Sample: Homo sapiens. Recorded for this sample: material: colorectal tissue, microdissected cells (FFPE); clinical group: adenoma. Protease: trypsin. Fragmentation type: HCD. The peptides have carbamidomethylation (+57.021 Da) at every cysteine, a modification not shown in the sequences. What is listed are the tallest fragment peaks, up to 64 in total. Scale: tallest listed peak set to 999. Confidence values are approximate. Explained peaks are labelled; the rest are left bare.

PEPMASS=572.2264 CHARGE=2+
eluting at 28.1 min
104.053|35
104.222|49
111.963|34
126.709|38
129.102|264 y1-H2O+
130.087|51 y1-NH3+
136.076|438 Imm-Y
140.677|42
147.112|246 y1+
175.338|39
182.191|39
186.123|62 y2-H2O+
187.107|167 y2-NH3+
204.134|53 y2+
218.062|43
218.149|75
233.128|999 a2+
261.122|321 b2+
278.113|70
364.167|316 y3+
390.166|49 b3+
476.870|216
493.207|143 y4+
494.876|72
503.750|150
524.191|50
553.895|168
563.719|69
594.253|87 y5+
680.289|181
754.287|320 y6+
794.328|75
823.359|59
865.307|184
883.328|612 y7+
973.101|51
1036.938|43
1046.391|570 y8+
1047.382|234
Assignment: PYECTECGK - 75%; alternatively PYECTQ(+0.98)CGK - 10%
Different peptides fit this precursor.
Precursor neutral mass: 1142.438 Da